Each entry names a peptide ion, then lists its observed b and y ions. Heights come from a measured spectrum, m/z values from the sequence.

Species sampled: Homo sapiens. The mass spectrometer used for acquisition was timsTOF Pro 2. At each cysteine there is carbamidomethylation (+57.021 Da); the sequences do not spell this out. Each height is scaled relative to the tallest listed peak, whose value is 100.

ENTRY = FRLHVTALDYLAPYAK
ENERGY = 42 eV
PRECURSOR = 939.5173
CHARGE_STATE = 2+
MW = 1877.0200
mass/charge | RA | Ion
:--- | :--- | :---
478.266 | 39 | y_4
825.451 | 34 | y_7
825.473 | 100 | b_7
938.557 | 57 | b_8
940.477 | 41 | y_8
1053.562 | 54 | y_9
1053.584 | 53 | b_9
1225.646 | 85 | y_11
1400.769 | 48 | b_12
END

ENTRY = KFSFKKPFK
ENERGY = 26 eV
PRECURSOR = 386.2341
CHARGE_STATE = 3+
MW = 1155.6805
mass/charge | RA | Ion
:--- | :--- | :---
276.171 | 33 | b_2
294.181 | 36 | y_2
363.203 | 57 | b_3
391.234 | 100 | y_3
432.261 | 56 | b_7++
441.266 | 74 | y_7++
505.795 | 64 | b_8++
510.271 | 42 | b_4
514.800 | 98 | y_8++
519.329 | 42 | y_4
638.366 | 27 | b_5
647.424 | 25 | y_5
766.461 | 15 | b_6
794.492 | 37 | y_6
881.524 | 31 | y_7
END

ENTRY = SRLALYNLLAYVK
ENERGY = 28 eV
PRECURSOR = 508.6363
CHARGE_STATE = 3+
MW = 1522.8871
mass/charge | RA | Ion
:--- | :--- | :---
480.282 | 85 | y_4
541.346 | 95 | b_5
593.366 | 81 | y_5
704.409 | 55 | b_6
706.450 | 100 | y_6
818.452 | 52 | b_7
931.536 | 79 | b_8
END

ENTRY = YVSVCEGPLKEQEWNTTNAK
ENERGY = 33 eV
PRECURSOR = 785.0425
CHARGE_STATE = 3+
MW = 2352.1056
mass/charge | RA | Ion
:--- | :--- | :---
263.139 | 48 | b_2
648.331 | 72 | y_6
695.837 | 88 | b_12++
738.313 | 64 | b_6
795.334 | 72 | b_7
808.407 | 69 | y_14++
834.410 | 67 | y_7
872.929 | 67 | y_15++
952.944 | 100 | y_16++
1002.478 | 82 | y_17++
1005.471 | 17 | b_9
1045.994 | 61 | y_18++
1068.489 | 51 | b_18++
1091.512 | 78 | y_9
1220.554 | 33 | y_10
END

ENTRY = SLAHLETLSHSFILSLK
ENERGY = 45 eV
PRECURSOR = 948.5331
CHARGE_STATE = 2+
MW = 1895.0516
mass/charge | RA | Ion
:--- | :--- | :---
260.197 | 100 | y_2
347.229 | 95 | y_3
409.219 | 65 | b_4
460.313 | 93 | y_4
522.303 | 76 | b_5
573.397 | 81 | y_5
651.346 | 72 | b_6
752.394 | 99 | b_7
807.497 | 43 | y_7
944.556 | 78 | y_8
952.510 | 61 | b_9
1031.588 | 21 | y_9
1144.672 | 98 | y_10
1176.601 | 9 | b_11
1245.720 | 64 | y_11
1374.763 | 44 | y_12
END

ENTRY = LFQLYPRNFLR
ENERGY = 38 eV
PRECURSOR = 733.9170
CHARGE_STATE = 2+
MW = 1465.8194
mass/charge | RA | Ion
:--- | :--- | :---
389.218 | 100 | b_3
665.366 | 45 | b_5
965.532 | 25 | y_7
1078.616 | 23 | y_8
1292.715 | 65 | b_10
END

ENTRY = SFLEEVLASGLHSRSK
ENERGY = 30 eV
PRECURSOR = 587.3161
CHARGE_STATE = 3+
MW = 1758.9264
mass/charge | RA | Ion
:--- | :--- | :---
235.108 | 28 | b_2
348.192 | 24 | b_3
392.725 | 20 | y_7++
436.241 | 25 | y_8++
471.759 | 26 | y_9++
477.234 | 22 | b_4
477.278 | 29 | y_4
528.301 | 27 | y_10++
577.836 | 32 | y_11++
606.277 | 24 | b_5
614.337 | 26 | y_5
642.335 | 8 | b_12++
642.357 | 39 | y_12++
705.345 | 4 | b_6
706.878 | 60 | y_13++
727.421 | 13 | y_6
763.420 | 100 | y_14++
763.902 | 27 | b_14++
784.442 | 29 | y_7
818.429 | 16 | b_7
836.954 | 9 | y_15++
871.474 | 26 | y_8
942.512 | 19 | y_9
1055.596 | 16 | y_10
1154.664 | 10 | y_11
END

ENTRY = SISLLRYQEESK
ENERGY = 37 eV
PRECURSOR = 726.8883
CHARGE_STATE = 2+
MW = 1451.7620
mass/charge | RA | Ion
:--- | :--- | :---
288.155 | 48 | b_3
363.187 | 79 | y_3
492.230 | 100 | y_4
670.425 | 24 | b_6
939.453 | 89 | y_7
961.547 | 57 | b_8
1052.537 | 35 | y_8
1090.589 | 64 | b_9
1165.621 | 41 | y_9
1219.632 | 53 | b_10
1252.653 | 61 | y_10
1306.664 | 24 | b_11
END